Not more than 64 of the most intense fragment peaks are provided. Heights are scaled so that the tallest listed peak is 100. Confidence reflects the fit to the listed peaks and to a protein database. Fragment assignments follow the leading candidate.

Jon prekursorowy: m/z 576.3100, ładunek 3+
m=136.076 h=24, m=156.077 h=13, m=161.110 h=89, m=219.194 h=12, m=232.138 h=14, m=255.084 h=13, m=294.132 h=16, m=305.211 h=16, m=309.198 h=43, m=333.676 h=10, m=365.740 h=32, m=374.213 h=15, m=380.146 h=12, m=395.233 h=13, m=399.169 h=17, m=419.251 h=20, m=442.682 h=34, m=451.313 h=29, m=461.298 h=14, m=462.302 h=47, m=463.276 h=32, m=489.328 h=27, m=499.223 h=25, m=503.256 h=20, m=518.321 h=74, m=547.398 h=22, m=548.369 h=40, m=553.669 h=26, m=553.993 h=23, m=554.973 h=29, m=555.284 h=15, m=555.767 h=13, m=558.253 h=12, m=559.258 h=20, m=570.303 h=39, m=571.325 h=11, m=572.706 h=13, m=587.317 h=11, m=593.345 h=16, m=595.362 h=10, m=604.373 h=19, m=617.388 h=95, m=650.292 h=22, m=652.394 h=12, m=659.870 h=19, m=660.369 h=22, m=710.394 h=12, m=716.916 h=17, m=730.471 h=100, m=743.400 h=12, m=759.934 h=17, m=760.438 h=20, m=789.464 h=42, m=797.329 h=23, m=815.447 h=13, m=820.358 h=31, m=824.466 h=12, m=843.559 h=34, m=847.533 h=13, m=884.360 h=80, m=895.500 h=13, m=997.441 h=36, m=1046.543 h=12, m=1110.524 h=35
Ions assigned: {"232.138": "y2", "374.213": "y4", "503.256": "y5", "650.292": "y6", "797.329": "y7", "399.169": "y7++", "884.360": "y8", "442.682": "y8++", "997.441": "y9", "499.223": "y9++", "1110.524": "y10", "555.767": "y10++", "419.251": "b1", "518.321": "b2", "617.388": "b3", "730.471": "b4", "843.559": "b5", "820.358": "y8-CH4SO", "554.973": "parent-CH4SO+++", "570.303": "parent-H2O+++", "305.211": "whole tag"}
Peptide call: [iTRAQ8plex]-NVVLLSM[Oxidation]M[Oxidation]EAAGR (high)
Modifications: an iTRAQ 8-plex tag on the N-terminus, oxidation on M7 and oxidation on M8 | Elemental formula: C65[13C]7H127N20[15N]O23S2 | Theoretical neutral mass: 1725.9060 Da | Matched intensity: 46% | Bond coverage: 10 of 12 | Taxon: Phaeodactylum tricornutum | Neutral mass: 1725.908 Da

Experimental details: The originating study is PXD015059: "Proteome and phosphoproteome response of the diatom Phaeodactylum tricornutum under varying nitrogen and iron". Taxonomy: Phaeodactylum tricornutum. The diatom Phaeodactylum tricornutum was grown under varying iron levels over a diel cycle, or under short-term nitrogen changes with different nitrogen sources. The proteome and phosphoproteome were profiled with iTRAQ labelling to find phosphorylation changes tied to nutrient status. Sample details: material: cells. Proteolytic enzyme: trypsin. Instrument = LTQ Orbitrap Velos.